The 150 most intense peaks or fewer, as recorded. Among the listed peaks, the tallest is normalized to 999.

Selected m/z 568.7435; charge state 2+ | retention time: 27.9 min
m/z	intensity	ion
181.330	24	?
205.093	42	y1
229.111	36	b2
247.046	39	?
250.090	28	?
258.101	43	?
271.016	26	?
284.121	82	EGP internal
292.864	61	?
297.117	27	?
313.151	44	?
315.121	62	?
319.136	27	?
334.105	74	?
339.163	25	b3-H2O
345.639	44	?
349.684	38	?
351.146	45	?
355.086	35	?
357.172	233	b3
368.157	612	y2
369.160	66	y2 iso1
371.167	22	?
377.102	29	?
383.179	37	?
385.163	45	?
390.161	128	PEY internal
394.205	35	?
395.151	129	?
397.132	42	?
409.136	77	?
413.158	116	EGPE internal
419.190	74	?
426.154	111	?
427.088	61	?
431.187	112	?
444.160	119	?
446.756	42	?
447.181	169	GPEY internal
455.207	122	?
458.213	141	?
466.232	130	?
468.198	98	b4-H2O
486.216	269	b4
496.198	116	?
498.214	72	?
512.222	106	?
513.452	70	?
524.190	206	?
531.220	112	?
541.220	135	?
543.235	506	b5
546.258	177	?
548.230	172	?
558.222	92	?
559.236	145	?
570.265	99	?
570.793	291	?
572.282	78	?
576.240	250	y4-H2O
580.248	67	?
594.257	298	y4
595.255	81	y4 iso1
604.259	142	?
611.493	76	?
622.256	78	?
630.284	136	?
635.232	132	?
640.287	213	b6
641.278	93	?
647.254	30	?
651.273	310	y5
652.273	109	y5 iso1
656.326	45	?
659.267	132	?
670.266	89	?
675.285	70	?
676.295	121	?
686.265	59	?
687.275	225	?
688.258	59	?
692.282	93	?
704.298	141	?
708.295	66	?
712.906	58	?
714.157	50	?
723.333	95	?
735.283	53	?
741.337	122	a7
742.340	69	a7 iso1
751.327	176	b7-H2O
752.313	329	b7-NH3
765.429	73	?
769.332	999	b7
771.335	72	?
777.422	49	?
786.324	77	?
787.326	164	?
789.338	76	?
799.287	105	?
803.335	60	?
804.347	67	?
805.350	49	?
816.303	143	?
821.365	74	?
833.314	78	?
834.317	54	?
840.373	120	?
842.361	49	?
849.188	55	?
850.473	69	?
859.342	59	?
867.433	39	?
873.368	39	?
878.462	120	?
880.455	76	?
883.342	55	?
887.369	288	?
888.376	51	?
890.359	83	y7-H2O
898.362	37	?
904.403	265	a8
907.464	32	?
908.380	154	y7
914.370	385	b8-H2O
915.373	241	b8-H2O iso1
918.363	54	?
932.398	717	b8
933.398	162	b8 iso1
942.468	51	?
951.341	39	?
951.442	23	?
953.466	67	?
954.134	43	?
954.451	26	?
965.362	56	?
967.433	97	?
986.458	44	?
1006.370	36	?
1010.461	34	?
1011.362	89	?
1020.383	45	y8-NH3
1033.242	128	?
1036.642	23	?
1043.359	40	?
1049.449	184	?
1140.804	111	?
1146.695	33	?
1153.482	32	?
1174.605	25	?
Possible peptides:
1) VEQEGPEYW, confident
PTMs: none
Explained intensity: 44%
Backbone bonds with an ion: 7 of 8
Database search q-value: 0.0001

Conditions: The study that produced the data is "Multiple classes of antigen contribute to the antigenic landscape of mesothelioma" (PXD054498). The sample was sourced from Homo sapiens. The study maps the HLA class I immunopeptidome of mesothelioma to find candidate vaccine antigens such as cancer-testis antigens, endogenous retrovirus peptides and modified peptides. This deposit holds four pleural effusion cell samples, one per patient with epithelioid mesothelioma, each analysed once; there is no control group. Peptides analyzed as is, no protease digest. The spectra were recorded on Bruker Daltonics timsTOF series.